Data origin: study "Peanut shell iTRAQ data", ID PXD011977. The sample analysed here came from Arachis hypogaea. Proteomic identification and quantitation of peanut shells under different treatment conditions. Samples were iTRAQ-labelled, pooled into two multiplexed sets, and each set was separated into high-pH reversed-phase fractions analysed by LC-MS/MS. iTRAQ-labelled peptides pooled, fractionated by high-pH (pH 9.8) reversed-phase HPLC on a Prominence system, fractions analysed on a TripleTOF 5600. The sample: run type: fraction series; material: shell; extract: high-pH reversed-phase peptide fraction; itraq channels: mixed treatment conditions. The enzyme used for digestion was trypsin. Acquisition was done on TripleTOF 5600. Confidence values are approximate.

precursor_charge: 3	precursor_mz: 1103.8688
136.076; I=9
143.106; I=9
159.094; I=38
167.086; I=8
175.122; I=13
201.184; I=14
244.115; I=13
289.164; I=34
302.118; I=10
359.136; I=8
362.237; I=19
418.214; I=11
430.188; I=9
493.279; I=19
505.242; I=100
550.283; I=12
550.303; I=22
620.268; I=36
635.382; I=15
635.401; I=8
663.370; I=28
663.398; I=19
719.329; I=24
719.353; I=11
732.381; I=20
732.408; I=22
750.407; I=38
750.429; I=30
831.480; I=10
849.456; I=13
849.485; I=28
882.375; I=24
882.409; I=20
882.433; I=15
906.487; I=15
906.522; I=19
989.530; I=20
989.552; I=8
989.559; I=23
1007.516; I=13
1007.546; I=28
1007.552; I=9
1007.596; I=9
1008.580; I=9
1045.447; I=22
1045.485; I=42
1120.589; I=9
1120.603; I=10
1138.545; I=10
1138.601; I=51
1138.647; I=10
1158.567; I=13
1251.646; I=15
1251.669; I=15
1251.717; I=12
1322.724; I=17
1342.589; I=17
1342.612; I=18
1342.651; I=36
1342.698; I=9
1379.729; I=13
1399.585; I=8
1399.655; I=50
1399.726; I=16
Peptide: (itraq8)-GMGLSVGTMIAGWDETGPSLYYVDSEGGR, confident
Chemical formula: C137[13C]7H221N36[15N]O48S2
Monoisotopic mass: 3308.5636 Da
Error: +6.3 ppm
Neutral mass: 3308.585 Da
Stretches of unproven order: W13-T16, P18-L20, S25-E26
Labelled peaks:
mz,ion
136.076,Imm-Y
159.094,Imm-W
175.122,y(1)
244.115,y(5)-H2O++
289.164,y(3)
302.118,y(6)-NH3++
359.136,int. GWD
362.237,b(1)
493.279,b(2)
505.242,y(5)
550.303,b(3)
620.268,y(6)
663.370,b(4)
719.329,y(7)
732.408,b(5)-H2O
750.407,b(5)
831.480,b(6)-H2O
849.485,b(6)
882.409,y(8)
906.487,b(7)
989.530,b(8)-H2O
1007.552,b(8)
1045.447,y(9)
1120.589,b(9)-H2O
1138.601,b(9)
1251.669,b(10)
1322.724,b(11)
1342.612,y(12)
1379.729,b(12)
1399.655,y(13)